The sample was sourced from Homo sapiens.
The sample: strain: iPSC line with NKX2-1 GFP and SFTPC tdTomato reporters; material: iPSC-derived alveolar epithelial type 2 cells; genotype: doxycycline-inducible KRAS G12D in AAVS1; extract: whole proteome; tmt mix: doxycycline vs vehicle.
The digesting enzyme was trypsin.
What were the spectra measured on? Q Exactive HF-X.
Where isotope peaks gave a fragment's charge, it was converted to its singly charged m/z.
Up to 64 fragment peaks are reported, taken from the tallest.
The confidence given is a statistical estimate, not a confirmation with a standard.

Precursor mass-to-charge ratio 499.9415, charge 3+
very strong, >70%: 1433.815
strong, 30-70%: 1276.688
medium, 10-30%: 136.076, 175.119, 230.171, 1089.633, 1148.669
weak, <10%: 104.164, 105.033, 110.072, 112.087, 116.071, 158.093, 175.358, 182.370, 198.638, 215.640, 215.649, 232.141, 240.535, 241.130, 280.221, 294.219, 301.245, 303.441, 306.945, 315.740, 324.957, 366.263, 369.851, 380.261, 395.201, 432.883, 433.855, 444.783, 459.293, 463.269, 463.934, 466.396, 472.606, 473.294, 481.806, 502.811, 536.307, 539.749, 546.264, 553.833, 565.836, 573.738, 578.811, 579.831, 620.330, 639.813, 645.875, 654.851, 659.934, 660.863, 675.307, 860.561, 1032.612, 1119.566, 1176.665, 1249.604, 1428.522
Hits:
- [+229.1629]-K[+229.1629]ATEGSGSM[+15.9949]R: very likely, 90%
Mods: a TMT 6/10/11-plex tag on the N-terminus, a TMT 6/10/11-plex tag on K1 and oxidation on M9
Calculated mass: 1496.8023 Da
Bonds covered: 8 of 9
Source protein: E3 UFM1-protein ligase 1 (UFL1, O94874)
Location: 424-433
Organism: Homo sapiens
Assigned peaks: 112.09 is immonium R-NH3 | 158.09 is y1-NH3 | 175.12 is y1 | 230.17 is cleaved tag | 294.22 is b1²⁺ | 380.26 is b3²⁺ | 444.78 is b4²⁺ | 473.29 is b5²⁺ | 546.26 is y6-CH4SO | 579.83 is b8-H2O²⁺ | 675.31 is y7-CH4SO | 1032.61 is b6 | 1089.63 is b7 | 1148.67 is a8 | 1176.67 is b8